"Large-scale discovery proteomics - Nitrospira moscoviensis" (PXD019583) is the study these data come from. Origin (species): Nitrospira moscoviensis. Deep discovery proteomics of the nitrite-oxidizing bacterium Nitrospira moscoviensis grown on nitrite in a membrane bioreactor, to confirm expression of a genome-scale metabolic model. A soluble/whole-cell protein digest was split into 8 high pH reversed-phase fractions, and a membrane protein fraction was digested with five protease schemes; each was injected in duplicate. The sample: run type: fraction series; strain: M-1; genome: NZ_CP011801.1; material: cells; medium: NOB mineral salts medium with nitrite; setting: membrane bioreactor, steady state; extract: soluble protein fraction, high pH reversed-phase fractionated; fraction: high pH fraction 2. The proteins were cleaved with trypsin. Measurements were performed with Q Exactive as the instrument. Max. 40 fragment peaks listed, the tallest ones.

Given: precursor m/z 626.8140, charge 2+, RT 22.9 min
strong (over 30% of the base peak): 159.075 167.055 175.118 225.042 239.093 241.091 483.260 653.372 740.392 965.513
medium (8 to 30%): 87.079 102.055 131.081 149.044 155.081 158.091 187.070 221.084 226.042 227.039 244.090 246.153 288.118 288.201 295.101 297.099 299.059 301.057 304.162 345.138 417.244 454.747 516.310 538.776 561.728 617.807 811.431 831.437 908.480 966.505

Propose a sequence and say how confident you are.
TGEGPASHVLER
How sure: 99%

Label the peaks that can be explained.
m/z 102.055: Imm-E
m/z 131.081: a2
m/z 155.081: int(GP)
m/z 158.091: y1-NH3
m/z 159.075: b2
m/z 175.118: y1
m/z 187.070: int(GE)
m/z 244.090: int(GEG)
m/z 288.118: b3
m/z 304.162: y2
m/z 345.138: b4
m/z 417.244: y3
m/z 454.747: y8++
m/z 483.260: y9++
m/z 516.310: y4
m/z 538.776: y10-H2O++
m/z 617.807: p-H2O++
m/z 653.372: y5
m/z 740.392: y6
m/z 811.431: y7
m/z 908.480: y8
m/z 965.513: y9